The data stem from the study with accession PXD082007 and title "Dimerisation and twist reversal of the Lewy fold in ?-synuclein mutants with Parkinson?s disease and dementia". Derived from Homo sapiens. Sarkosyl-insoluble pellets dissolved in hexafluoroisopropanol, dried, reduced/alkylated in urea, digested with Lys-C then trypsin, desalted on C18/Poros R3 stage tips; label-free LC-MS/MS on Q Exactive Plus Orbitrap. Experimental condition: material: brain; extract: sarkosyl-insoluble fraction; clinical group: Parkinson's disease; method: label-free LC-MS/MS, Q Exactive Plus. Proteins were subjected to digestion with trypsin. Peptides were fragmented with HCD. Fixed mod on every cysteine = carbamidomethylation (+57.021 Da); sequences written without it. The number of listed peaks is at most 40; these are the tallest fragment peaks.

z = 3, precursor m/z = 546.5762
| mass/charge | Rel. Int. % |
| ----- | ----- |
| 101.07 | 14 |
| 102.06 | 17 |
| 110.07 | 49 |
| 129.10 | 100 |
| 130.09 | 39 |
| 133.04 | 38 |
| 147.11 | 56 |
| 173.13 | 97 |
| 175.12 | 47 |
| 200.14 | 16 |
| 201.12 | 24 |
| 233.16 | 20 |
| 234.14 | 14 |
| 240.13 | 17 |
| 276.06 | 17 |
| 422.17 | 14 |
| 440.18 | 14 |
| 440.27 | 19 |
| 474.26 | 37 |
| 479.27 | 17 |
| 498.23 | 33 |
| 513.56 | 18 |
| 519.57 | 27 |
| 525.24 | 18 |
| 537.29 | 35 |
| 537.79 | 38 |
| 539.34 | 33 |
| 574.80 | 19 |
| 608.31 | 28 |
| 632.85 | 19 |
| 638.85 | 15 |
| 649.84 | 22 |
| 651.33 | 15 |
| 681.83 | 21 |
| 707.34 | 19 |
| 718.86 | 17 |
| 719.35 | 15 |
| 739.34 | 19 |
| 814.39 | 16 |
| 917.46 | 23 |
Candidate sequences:
#1 CDM[+15.9949]EEERVVPTEK (very high, 99%)
Formula: C65H108N18O27S2; Precursor mass error: -0.3 ppm; Bond coverage: 6 of 12; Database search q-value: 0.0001; Protein: Ras-related protein Rab-3B (RAB3B, P20337); Taxon: Homo sapiens
Fragment assignments:
* 102.06 = imm E
* 129.10 = y1-H2O
* 130.09 = y1-NH3
* 133.04 = a1
* 147.11 = y1
* 276.06 = b2
* 474.26 = y4
* 479.27 = y8++
* 525.24 = precursor-CH4SO+++
* 608.31 = y10++
* 649.84 = y11-CH4SO++
* 681.83 = y11++
* 707.34 = y12-CH4SO++
* 739.34 = y12++